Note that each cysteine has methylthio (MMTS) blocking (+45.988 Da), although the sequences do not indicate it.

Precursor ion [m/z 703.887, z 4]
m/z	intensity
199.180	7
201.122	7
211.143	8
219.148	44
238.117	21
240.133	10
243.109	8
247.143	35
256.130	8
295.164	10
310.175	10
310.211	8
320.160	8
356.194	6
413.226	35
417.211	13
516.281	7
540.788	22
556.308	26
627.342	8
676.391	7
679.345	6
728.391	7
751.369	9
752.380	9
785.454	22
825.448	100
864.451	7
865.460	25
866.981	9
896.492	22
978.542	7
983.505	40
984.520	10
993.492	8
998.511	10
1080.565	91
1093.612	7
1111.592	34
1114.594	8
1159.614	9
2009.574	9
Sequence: EKKPIVSIQNLTFAYPSAPTAFVYK, 90%
Share of listed intensity explained: 79%
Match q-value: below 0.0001
From protein: Alpha-factor-transporting ATPase (STE6, P12866)
Protein positions: 1047-1071
Measured neutral mass: 2811.519 Da
Annotated peaks: 201.122 = int(SI); 211.143 = int(PI); 219.148 = int(FV-CO); 238.117 = int(PSA-H2O); 240.133 = b2-H2O; 243.109 = int(QN); 247.143 = int(FV); 256.130 = int(PSA); 310.175 = y2; 310.211 = int(PIV); 320.160 = int(TFA); 356.194 = y6-NH3^2; 413.226 = y7^2; 417.211 = int(PTAF); 516.281 = int(PTAFV); 540.788 = y10^2; 556.308 = y4; 627.342 = y5; 676.391 = b12^2; 679.345 = int(PTAFVY); 728.391 = y6; 785.454 = b14^2; 825.448 = y7; 866.981 = b15^2; 896.492 = y8; 983.505 = y9; 1080.565 = y10; 1093.612 = b20^2

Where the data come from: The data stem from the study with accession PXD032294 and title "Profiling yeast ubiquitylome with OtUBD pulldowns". Sample origin: Saccharomyces cerevisiae. Recorded for this sample: material: whole cell lysate, affinity pulldown eluate; medium: YPD; time: mid-exponential phase. Proteins were proteolysed with trypsin. The instrument was Q Exactive.